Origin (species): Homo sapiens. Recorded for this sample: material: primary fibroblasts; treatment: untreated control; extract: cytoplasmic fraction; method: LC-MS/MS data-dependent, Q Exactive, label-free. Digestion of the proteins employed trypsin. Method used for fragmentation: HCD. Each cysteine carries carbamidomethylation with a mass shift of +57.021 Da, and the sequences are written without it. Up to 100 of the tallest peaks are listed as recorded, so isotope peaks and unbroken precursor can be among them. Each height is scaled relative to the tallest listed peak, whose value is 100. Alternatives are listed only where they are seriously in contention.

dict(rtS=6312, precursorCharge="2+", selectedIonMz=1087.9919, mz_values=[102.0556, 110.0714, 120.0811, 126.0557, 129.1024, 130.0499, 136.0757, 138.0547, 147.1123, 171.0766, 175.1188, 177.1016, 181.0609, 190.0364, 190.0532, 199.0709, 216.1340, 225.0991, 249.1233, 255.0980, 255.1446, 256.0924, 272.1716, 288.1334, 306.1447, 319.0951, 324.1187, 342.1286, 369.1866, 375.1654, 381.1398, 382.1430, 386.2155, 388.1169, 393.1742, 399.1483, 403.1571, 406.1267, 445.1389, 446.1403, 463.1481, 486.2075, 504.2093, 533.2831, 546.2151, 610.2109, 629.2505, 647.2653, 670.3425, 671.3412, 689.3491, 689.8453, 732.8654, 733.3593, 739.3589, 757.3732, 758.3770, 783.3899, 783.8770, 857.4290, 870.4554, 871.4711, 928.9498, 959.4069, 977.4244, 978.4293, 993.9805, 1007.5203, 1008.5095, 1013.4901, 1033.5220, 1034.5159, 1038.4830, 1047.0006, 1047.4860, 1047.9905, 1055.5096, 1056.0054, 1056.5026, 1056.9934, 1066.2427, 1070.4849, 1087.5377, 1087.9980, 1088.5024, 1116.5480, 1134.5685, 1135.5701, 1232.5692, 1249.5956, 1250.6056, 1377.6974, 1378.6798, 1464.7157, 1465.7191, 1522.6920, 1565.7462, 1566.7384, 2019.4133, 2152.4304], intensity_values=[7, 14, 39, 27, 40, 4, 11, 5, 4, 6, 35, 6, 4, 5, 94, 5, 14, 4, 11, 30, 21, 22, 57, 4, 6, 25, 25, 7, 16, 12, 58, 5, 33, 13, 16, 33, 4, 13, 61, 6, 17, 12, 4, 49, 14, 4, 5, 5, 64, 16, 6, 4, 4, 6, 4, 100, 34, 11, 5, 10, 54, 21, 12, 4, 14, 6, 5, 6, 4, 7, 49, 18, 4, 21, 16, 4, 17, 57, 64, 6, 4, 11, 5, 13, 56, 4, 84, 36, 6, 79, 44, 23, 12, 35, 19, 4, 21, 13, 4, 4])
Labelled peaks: y(1) (175.1188); y(2) (272.1716); y(3) (386.2155); y(4) (533.2831); y(5) (670.3425); y(6) (757.3732); y(7) (870.4554); y(8) (1033.5220); y(9) (1134.5685); y(10) (1249.5956); y(11) (1377.6974); y(11) 2+ (689.3491); y(12) (1464.7157); y(12) 2+ (732.8654); y(13) 2+ (783.3899); y(16) 2+ (928.9498); b(1) (190.0532); b(2) (319.0951); b(3) (406.1267); b(4) (463.1481); y(2)-NH3 (255.1446); y(3)-NH3 (369.1866); y(6)-H2O (739.3589); y(9)-H2O (1116.5480); y(10)-NH3 (1232.5692); b(2)-CH4SO (255.0980); b(3)-CH4SO (342.1286); b(3)-H2O (388.1169); b(4)-CH4SO (399.1483); b(4)-H2O (445.1389); b(5)-CH4SO (546.2151); b(6)-CH4SO (647.2653); b(9)-CH4SO (977.4244); precursor 2+ (1087.9980); int. SK (216.1340); int. SH (225.0991); int. FT (249.1233); int. GFT-H2O (288.1334); int. GFT (306.1447); int. SGFT (393.1742); int. SHFN (486.2075); Imm-E (102.0556); Imm-H (110.0714); Imm-F (120.0811); Imm-Y (136.0757); b(4)-H2O iso1 (446.1403); y(5) iso1 (671.3412); y(11) 2+ iso1 (689.8453); y(6) iso1 (758.3770); b(9)-CH4SO iso1 (978.4293); y(9) iso1 (1135.5701); y(10) iso1 (1250.6056); y(12) iso1 (1465.7191)
Peptide call: [Acetyl]-M[Oxidation]ESGFTSKDTYLSHFNPR (confidence 0.99)
Modifications: acetylation on the N-terminus and oxidation on M1
Bonds covered: 17 of 17
Protein match: Nicotinamide N-methyltransferase (NNMT, P40261)
Order not fixed by the main ion series: none